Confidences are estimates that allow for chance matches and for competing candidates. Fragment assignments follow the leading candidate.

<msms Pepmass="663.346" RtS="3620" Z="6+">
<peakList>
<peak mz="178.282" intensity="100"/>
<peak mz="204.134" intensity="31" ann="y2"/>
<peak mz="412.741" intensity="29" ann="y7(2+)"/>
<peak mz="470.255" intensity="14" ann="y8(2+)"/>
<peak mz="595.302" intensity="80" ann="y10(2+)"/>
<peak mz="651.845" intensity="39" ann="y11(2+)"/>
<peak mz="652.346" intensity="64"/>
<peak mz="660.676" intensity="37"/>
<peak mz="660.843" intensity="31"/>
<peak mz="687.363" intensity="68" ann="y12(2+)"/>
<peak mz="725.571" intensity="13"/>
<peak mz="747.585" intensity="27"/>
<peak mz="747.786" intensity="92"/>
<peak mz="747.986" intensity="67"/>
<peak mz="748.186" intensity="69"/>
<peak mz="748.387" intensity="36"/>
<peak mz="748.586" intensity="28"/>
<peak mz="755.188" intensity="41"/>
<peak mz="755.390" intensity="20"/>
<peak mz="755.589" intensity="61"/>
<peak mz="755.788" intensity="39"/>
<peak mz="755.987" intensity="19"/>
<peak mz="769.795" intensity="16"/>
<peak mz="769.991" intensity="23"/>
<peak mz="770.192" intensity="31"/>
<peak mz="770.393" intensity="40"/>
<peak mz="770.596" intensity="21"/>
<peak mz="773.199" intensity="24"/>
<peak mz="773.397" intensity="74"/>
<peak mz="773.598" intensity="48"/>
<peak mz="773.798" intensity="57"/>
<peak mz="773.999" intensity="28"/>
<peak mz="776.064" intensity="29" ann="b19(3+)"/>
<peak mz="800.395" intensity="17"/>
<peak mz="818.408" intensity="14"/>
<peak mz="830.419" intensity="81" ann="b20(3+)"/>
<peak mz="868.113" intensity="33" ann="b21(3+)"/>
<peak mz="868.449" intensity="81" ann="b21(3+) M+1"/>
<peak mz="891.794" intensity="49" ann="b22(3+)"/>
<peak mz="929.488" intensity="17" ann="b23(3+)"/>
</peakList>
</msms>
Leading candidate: IQLRPVAIDEERFENRPMMYIALSYDHRIVDGK (fairly confident)
Chemical formula: C176H280N50O51S2 | Calculated monoisotopic mass: 3974.0295 Da | Bonds covered: 8 of 32 | Source protein: Dihydrolipoyllysine-residue succinyltransferase component of 2-oxoglutarate dehydrogenase complex (odhB, P16263) | Residues: 362-394 | Organism: Bacillus subtilis | Residues the ladder does not order: I1-M19, S24-Y25, H27-D31, G32-K33

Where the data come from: The sample was prepared from Bacillus subtilis subsp. subtilis str. 168. Sample conditions: strain: 168; material: cells, soluble proteome; treatment: in-cell crosslinking with DSSO; extract: crosslinked peptides enriched by cation exchange and size exclusion chromatography. The proteins underwent trypsin digestion. Instrument used: Orbitrap Fusion Lumos.